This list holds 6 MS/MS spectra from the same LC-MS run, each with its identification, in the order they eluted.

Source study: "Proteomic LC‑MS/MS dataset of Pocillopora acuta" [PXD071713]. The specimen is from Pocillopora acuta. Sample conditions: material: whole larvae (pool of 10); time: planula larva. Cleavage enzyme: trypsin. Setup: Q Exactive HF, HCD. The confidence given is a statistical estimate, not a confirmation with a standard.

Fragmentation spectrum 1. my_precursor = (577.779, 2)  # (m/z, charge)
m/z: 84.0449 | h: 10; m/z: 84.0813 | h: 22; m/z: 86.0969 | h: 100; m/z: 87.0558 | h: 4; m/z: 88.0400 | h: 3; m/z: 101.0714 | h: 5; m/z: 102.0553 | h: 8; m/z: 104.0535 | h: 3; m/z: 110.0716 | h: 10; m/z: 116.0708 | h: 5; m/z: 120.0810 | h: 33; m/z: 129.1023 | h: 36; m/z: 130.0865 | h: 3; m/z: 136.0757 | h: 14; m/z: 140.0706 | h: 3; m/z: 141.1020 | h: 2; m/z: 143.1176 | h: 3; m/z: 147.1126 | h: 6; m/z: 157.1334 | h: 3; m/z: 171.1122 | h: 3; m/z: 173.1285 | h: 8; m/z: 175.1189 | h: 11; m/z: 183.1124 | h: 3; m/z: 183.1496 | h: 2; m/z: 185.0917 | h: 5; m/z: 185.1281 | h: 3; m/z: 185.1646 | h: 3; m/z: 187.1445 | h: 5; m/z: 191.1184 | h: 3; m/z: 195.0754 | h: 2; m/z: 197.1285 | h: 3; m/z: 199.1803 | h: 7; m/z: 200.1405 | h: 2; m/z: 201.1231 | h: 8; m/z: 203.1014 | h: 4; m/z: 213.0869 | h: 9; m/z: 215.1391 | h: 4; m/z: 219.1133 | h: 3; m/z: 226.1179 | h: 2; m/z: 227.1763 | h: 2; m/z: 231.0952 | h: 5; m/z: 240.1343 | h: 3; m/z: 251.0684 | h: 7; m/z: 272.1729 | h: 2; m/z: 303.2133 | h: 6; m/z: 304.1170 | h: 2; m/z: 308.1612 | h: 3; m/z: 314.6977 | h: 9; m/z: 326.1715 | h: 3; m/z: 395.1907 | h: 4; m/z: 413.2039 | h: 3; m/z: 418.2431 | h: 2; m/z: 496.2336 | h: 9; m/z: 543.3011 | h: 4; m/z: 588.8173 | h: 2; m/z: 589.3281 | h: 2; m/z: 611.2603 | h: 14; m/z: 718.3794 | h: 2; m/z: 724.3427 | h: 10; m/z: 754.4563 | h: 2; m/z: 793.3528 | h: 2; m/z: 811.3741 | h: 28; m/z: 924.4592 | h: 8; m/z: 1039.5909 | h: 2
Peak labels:
* 175.1189 = y1
* 496.2336 = y4
* 611.2603 = y5
* 724.3427 = y6
* 811.3741 = y7
* 924.4592 = y8
* 231.0952 = b2
* 213.0869 = b2-18
* 326.1715 = b3-18
* 413.2039 = b4-18
* 102.0553 = a1
* 203.1014 = a2
* 173.1285 = internal IS-28
* 183.1124 = internal IS-18
* 187.1445 = internal TI-28
* 191.1184 = internal FA-28
* 197.1285 = internal TI-18
* 201.1231 = internal IS
* 215.1391 = internal TI
* 219.1133 = internal FA
* 84.0449 = Imm-E-18
* 86.0969 = Imm-L/I
* 88.0400 = Imm-D
* 120.0810 = Imm-F
Plausible peptides:
* ETISLDCFAR (90%)

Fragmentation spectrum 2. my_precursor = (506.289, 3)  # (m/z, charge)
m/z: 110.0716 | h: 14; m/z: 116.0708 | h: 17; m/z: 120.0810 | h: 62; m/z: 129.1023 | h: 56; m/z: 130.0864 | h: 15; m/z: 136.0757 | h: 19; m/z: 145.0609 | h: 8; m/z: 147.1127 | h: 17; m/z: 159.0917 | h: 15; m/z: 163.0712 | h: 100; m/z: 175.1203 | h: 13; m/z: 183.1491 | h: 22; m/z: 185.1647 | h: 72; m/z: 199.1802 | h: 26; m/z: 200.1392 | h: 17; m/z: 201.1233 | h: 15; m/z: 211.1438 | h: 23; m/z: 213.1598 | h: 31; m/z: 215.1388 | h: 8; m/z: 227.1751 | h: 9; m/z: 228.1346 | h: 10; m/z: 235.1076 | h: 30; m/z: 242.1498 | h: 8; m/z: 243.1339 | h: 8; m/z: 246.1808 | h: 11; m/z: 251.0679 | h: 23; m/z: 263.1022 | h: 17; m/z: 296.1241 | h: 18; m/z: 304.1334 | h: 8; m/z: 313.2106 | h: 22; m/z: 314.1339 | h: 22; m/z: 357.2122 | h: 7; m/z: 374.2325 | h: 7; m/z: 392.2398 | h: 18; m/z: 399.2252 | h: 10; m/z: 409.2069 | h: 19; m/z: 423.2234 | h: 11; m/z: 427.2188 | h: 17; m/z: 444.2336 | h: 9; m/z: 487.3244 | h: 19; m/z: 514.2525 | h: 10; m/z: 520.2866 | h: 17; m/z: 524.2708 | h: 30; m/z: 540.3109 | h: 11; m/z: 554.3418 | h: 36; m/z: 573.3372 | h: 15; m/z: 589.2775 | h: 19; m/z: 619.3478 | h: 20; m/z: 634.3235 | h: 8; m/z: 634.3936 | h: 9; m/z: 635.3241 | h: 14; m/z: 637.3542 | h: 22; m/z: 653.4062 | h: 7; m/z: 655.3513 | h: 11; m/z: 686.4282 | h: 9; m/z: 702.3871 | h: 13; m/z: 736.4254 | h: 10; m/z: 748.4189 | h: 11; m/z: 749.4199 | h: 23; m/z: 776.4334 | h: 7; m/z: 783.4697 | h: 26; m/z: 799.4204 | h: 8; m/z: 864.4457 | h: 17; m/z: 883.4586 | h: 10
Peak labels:
* 147.1127 = y1
* 246.1808 = y2
* 487.3244 = y4
* 634.3936 = y5
* 749.4199 = y6
* 864.4457 = y7
* 702.3871 = y12(2+)
* 554.3418 = b5
* 653.4062 = b6
* 883.4586 = b8
* 129.1023 = y1-18
* 130.0864 = y1-17
* 357.2122 = y3-17
* 120.0810 = Imm-F
Plausible peptides:
* LGRLNVDDFLQVK (99%)
Intensity explained: 25%

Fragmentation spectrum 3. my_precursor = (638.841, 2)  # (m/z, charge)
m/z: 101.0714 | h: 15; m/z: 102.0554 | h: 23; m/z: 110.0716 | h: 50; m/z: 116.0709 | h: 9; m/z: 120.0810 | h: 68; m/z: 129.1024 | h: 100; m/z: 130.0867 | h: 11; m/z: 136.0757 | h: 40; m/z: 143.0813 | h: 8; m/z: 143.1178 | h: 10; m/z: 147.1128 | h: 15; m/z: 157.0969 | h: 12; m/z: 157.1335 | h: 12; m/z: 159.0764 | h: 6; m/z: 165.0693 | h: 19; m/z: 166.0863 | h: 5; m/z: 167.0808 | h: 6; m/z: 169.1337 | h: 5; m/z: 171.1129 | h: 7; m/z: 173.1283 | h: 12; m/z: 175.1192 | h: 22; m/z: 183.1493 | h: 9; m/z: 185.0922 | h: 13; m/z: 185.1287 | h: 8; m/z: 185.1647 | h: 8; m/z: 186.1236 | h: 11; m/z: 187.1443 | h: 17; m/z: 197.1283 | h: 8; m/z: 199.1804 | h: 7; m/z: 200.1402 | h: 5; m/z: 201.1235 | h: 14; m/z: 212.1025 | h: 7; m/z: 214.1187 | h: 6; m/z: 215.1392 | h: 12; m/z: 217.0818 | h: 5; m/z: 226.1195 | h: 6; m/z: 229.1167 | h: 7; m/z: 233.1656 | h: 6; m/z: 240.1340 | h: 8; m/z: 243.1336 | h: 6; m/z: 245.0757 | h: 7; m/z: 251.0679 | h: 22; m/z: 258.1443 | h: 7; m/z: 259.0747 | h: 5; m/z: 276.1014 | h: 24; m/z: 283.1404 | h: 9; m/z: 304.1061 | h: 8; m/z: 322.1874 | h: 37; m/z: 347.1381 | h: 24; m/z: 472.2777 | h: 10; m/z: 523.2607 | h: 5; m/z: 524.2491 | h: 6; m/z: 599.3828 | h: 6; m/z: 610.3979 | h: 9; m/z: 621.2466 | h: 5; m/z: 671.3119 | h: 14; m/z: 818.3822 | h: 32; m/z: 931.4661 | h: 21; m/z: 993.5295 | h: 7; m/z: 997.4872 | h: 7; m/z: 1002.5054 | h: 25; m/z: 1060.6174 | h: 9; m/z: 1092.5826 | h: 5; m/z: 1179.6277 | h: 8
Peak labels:
* 147.1128 = y1
* 993.5295 = y8
* 1179.6277 = y10
* 185.0922 = b2
* 129.1024 = y1-18
* 130.0867 = y1-17
* 167.0808 = b2-18
* 157.0969 = a2
* 101.0714 = Imm-Q
* 102.0554 = Imm-E
* 120.0810 = Imm-F
Plausible peptides:
* PSVEDTLFQLK (90%)
Intensity explained: 30%

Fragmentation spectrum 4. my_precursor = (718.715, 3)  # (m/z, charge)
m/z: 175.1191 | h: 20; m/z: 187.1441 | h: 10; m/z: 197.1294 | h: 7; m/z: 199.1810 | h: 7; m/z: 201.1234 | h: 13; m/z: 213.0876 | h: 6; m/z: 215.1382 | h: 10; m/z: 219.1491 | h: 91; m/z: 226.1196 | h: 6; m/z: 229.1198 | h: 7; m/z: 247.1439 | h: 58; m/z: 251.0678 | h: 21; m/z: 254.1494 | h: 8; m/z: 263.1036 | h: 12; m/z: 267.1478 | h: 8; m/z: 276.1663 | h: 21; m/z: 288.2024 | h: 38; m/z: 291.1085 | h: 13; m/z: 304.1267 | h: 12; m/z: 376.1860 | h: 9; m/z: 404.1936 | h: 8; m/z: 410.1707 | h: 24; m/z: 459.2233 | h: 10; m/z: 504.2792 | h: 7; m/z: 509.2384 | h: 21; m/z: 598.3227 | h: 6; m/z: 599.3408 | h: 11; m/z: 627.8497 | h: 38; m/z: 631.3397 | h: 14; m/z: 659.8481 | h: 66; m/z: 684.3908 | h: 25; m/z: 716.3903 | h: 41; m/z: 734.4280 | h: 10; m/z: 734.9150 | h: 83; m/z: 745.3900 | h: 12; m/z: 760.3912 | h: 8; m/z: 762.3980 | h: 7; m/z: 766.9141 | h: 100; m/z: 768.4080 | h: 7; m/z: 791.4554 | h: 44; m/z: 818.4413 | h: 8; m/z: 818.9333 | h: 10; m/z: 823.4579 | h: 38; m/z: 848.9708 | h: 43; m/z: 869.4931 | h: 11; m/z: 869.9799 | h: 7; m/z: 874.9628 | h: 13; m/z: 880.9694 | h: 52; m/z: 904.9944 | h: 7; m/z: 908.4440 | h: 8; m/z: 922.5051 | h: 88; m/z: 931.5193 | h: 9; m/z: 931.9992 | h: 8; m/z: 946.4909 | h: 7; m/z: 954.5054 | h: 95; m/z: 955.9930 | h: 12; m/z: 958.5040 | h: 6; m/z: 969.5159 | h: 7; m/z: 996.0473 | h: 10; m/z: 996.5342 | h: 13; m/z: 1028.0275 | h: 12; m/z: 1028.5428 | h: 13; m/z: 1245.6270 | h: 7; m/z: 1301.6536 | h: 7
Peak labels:
* 175.1191 = y1
* 288.2024 = y2
* 631.3397 = y12(2+)
* 659.8481 = y13(2+)
* 716.3903 = y14(2+)
* 766.9141 = y15(2+)
* 823.4579 = y16(2+)
* 880.9694 = y17(2+)
* 954.5054 = y18(2+)
* 1028.0275 = y19(2+)
* 247.1439 = b2
* 509.2384 = b4
* 1301.6536 = y13-17
* 818.4413 = b7-18
* 745.3900 = b15-18(2+)
* 219.1491 = a2
* 187.1441 = internal IT-28
* 197.1294 = internal IT-18
* 201.1234 = internal DI-28
* 215.1382 = internal IT
* 229.1198 = internal DI
* 263.1036 = internal FD
* 376.1860 = internal FDI
* 410.1707 = internal FFD
* 459.2233 = internal VVME
Plausible peptides:
* VFFDITIGGSSAGRVVMELR (99%)
Intensity explained: 55%

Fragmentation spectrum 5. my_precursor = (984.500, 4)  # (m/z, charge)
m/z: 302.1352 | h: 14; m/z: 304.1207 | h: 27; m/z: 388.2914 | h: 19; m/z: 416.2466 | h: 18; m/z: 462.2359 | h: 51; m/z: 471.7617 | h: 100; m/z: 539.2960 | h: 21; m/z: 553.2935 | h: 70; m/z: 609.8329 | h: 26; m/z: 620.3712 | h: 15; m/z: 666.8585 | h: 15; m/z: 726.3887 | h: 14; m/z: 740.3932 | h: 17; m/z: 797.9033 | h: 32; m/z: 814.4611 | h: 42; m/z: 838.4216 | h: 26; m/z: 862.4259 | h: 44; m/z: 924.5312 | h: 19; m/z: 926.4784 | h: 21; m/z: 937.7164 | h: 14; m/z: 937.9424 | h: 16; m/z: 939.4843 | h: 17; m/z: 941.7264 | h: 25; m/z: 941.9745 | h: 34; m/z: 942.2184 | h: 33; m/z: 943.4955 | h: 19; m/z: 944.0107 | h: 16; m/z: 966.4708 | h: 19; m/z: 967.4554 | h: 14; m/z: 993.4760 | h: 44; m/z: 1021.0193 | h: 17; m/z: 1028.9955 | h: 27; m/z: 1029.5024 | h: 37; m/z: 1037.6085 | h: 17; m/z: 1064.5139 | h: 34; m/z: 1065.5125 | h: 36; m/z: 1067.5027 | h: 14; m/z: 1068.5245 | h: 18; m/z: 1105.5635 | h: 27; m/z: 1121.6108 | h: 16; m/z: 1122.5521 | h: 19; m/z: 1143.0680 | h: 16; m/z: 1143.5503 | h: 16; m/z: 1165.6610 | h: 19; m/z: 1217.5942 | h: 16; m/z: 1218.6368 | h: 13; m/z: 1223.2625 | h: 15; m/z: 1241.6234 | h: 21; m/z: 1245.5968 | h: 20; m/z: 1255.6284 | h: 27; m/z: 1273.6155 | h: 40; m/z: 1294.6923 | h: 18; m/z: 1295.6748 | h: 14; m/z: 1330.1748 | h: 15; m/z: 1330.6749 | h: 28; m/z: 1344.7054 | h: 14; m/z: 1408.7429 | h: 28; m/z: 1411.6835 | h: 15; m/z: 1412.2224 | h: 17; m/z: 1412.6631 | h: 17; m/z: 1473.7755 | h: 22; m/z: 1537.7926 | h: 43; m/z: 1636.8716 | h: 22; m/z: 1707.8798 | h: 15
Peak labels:
* 388.2914 = y3
* 924.5312 = y7
* 1037.6085 = y8
* 1165.6610 = y9
* 1294.6923 = y10
* 1408.7429 = y11
* 1537.7926 = y12
* 1636.8716 = y13
* 1707.8798 = y14
* 1021.0193 = y17(2+)
* 1143.0680 = y19(2+)
* 1273.6155 = y22(2+)
* 1330.1748 = y23(2+)
* 1411.6835 = y24(2+)
* 462.2359 = b5-17
* 416.2466 = b9-17(2+)
* 1330.6749 = y23(2+) M+1
Plausible peptides:
* GVPPQLAKGHQYLGGFDEFDAAVENEQLM(ox)EFLKLK (90%)
Intensity explained: 25%

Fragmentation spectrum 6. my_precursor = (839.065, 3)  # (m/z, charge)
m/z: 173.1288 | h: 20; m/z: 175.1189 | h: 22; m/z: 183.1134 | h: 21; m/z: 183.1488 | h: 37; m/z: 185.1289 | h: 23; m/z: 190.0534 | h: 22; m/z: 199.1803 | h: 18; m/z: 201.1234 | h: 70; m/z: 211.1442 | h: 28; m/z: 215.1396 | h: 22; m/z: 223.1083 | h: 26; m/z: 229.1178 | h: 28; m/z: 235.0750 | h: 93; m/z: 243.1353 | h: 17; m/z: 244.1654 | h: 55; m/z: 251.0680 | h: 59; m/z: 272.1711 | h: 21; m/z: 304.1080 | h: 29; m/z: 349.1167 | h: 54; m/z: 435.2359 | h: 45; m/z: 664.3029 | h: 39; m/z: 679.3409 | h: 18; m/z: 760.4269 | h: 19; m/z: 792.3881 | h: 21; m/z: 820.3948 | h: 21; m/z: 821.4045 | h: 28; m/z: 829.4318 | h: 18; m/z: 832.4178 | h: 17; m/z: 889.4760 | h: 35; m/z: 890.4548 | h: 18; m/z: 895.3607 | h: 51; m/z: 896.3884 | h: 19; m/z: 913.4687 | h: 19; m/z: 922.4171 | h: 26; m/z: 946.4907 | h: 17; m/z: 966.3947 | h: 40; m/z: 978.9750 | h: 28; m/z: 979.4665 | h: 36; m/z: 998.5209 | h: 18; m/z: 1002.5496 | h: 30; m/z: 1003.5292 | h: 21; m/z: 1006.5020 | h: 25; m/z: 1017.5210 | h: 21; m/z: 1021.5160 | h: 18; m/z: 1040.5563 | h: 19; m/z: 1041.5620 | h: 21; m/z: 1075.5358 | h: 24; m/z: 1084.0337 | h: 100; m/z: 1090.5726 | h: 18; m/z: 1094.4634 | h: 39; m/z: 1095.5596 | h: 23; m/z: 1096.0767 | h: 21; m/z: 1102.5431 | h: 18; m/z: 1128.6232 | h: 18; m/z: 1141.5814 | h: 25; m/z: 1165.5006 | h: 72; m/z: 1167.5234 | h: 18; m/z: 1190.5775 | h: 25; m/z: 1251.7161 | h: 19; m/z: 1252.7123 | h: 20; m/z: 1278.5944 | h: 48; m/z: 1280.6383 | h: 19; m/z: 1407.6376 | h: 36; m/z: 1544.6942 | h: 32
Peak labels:
* 175.1189 = y1
* 272.1711 = y2
* 435.2359 = y3
* 664.3029 = y6
* 895.3607 = y8
* 966.3947 = y9
* 1094.4634 = y10
* 1165.5006 = y11
* 1278.5944 = y12
* 1407.6376 = y13
* 1544.6942 = y14
* 922.4171 = y17(2+)
* 978.9750 = y18(2+)
* 1084.0337 = y20(2+)
* 235.0750 = b2
* 349.1167 = b3
* 820.3948 = y15-18(2+)
* 1075.5358 = y20-17(2+)
* 183.1488 = internal PI-28
* 185.1289 = internal IA
* 211.1442 = internal PI
* 215.1396 = internal LE-28
* 243.1353 = internal LE
Plausible peptides:
* M[+15.9949]SNPILEGLHEIAQACQGGDYPR (90%)